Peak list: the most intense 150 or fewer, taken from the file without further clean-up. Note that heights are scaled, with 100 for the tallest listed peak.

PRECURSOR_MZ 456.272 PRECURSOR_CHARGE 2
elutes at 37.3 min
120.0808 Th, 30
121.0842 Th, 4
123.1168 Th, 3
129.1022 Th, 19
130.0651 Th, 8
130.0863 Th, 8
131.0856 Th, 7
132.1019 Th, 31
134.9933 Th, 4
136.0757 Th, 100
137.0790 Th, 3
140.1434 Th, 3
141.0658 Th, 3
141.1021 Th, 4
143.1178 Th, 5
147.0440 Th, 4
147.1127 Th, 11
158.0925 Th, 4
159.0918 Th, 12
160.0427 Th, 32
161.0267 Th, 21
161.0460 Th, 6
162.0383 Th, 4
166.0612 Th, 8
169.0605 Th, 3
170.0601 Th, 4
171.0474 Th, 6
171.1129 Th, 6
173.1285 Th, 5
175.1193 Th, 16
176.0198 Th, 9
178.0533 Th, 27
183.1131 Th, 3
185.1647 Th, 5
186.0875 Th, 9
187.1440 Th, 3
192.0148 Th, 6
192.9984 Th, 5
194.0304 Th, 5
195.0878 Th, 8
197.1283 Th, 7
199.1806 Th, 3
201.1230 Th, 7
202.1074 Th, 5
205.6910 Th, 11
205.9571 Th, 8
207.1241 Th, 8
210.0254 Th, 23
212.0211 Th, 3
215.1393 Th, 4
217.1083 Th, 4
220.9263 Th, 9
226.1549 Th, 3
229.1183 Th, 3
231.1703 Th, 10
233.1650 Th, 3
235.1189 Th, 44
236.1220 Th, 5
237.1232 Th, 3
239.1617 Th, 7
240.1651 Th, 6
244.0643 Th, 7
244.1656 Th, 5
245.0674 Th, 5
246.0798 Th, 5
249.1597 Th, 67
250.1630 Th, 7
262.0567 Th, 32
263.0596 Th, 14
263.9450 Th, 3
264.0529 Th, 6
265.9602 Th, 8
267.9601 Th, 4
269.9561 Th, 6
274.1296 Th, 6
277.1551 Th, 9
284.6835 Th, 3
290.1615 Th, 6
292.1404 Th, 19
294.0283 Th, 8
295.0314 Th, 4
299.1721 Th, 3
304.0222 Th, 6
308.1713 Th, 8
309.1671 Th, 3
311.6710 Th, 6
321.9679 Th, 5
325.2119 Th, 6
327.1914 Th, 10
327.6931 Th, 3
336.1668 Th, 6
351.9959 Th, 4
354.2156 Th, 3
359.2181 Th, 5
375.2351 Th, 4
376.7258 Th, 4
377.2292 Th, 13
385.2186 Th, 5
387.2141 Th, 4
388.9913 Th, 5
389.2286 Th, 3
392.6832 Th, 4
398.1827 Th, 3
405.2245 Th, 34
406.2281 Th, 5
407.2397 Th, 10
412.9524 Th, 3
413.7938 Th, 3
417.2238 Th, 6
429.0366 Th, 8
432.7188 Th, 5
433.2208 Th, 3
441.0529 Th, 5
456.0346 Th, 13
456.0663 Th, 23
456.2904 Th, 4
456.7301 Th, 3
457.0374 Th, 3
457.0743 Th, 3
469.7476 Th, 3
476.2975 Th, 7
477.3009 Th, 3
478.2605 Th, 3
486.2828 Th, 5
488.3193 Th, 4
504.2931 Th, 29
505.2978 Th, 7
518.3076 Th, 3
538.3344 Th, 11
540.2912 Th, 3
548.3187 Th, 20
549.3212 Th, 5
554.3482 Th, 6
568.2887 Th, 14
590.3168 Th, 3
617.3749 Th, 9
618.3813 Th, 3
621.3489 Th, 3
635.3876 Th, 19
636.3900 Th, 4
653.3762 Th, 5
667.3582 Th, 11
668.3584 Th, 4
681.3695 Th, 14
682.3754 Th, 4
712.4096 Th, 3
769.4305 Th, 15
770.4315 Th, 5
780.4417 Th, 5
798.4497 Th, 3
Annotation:
y1: 132.1019
y2: 231.1703
y5: 538.3344
y6: 635.3876
y7: 798.4497
b2: 277.1551
b5: 568.2887
b6: 681.3695
b7: 780.4417
a2: 249.1597
a5: 540.2912
a6: 653.3762
internal-PHG: 292.1404
internal-HGL: 308.1713
internal-YPH: 398.1827
internal-PHGL: 405.2245
internal-HGLV: 407.2397
internal-PHGLV: 504.2931
Y immonium: 136.0757
Y immonium iso1: 137.0790
a2 iso1: 250.1630
internal-PHGL iso1: 406.2281
internal-PHGLV iso1: 505.2978
y6 iso1: 636.3900
b6 iso1: 682.3754
Sequence: IYPHGLVL
Match probability: 0.40
Observed mass: 910.529 Da

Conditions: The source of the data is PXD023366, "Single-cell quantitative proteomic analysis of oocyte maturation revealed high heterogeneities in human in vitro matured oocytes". The origin of the sample is Homo sapiens. Sample details: material: oocyte (single cell); time: germinal vesicle stage; treatment: none (immature). For digestion, trypsin was used. These are HCD spectra acquired on Q Exactive HF.